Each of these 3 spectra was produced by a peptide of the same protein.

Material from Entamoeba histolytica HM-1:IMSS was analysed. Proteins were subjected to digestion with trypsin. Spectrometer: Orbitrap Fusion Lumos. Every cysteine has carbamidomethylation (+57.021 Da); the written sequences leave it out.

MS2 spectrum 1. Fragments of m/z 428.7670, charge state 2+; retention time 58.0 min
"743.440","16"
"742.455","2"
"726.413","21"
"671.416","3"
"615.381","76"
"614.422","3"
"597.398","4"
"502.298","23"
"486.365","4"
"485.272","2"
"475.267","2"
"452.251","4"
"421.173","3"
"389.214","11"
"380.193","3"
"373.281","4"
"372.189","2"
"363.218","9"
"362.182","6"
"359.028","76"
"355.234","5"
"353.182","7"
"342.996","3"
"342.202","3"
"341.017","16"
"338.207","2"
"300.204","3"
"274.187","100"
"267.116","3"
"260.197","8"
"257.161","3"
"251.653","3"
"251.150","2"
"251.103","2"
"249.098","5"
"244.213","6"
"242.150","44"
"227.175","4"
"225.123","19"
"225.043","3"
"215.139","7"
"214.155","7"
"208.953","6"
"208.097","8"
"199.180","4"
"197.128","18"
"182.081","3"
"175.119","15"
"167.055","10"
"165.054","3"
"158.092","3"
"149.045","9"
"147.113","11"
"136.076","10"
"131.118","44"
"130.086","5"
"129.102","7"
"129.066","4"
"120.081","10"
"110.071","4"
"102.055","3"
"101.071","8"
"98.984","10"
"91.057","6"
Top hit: LQILDVR (prob. 0.99)
Fragment ions:
- 175.119: y1
- 274.187: y2
- 389.214: y3
- 502.298: y4
- 251.653: y4 2+
- 615.381: y5
- 743.440: y6
- 242.150: b2
- 355.234: b3
- 158.092: y1-NH3
- 257.161: y2-NH3
- 372.189: y3-NH3
- 485.272: y4-NH3
- 726.413: y6-NH3
- 363.218: y6-H2O 2+
- 225.123: b2-NH3
- 338.207: b3-NH3
- 214.155: a2
- 199.180: internal-IL-CO
- 227.175: internal-IL
- 342.202: internal-ILD
- 101.071: imm(Q)

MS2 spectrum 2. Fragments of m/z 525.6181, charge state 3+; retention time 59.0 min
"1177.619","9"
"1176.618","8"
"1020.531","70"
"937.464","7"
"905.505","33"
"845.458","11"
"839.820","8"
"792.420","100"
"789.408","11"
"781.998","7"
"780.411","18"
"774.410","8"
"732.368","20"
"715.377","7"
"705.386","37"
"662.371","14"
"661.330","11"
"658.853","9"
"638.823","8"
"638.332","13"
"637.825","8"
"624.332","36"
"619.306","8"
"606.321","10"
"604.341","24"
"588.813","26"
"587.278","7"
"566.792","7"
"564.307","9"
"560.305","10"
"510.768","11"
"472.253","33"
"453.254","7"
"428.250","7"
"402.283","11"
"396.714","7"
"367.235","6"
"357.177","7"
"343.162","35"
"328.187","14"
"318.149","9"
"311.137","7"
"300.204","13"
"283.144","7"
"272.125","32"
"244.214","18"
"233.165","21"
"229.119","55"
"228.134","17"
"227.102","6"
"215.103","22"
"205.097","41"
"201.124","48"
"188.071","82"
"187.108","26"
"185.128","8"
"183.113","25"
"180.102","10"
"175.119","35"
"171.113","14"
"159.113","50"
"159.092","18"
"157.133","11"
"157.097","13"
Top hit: LDVAGVDLSTSDVKR (prob. 0.99)
Fragment ions:
- 175.119: y1
- 402.283: y3
- 604.341: y5
- 705.386: y6
- 792.420: y7
- 396.714: y7 2+
- 905.505: y8
- 453.254: y8 2+
- 1020.531: y9
- 510.768: y9 2+
- 560.305: y10 2+
- 1176.618: y11
- 588.813: y11 2+
- 624.332: y12 2+
- 229.119: b2
- 328.187: b3
- 774.410: y7-H2O
- 201.124: a2
- 157.097: internal-GV
- 171.113: internal-VA
- 187.108: internal-DV-CO
- 215.103: internal-DV
- 228.134: internal-VAG
- 272.125: internal-GVD
- 343.162: internal-DVAG
- 1177.619: y11 iso1

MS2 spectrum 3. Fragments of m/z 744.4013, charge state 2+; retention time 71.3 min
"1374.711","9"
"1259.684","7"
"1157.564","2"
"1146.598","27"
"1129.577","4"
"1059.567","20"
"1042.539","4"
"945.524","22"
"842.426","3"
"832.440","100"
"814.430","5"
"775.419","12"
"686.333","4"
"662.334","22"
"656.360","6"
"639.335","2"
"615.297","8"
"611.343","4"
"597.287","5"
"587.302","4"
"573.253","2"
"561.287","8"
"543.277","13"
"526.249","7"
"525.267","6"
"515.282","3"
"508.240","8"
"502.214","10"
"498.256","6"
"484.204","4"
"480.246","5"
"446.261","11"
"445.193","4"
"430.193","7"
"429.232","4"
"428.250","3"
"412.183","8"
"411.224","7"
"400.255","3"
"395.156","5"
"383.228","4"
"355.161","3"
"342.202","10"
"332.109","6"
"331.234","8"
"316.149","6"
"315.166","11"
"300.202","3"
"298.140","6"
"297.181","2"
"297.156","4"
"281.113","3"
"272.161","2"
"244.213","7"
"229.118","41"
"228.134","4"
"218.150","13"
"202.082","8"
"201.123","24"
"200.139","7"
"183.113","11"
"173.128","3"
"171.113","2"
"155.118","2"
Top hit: IDLSNIGLTDDIAK (prob. 0.99)
Fragment ions:
- 218.150: y2
- 331.234: y3
- 446.261: y4
- 561.287: y5
- 662.334: y6
- 775.419: y7
- 832.440: y8
- 945.524: y9
- 1059.567: y10
- 1146.598: y11
- 1259.684: y12
- 1374.711: y13
- 229.118: b2
- 342.202: b3
- 429.232: b4
- 543.277: b5
- 656.360: b6
- 1042.539: b10
- 1157.564: b11
- 200.139: y2-H2O
- 428.250: y4-H2O
- 814.430: y8-H2O
- 1129.577: y11-NH3
- 411.224: b4-H2O
- 525.267: b5-H2O
- 526.249: b5-NH3
- 639.335: b6-NH3
- 201.123: a2
- 515.282: a5
- 171.113: internal-IG
- 202.082: internal-SN
- 228.134: internal-NI
- 272.161: internal-GLT
- 297.156: internal-LSN-H2O
- 298.140: internal-DLS-H2O
- 315.166: internal-LSN
- 316.149: internal-DLS
- 332.109: internal-TDD
- 430.193: internal-DLSN
- 445.193: internal-LTDD

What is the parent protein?
Leucine-rich repeat containing protein (EHI_177990, C4M553).

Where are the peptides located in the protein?
IDLSNIGLTDDIAK (482-495), LQILDVR (590-596), LDVAGVDLSTSDVKR (654-668).

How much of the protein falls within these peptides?
The covered part amounts to 36 of 883 residues (4%).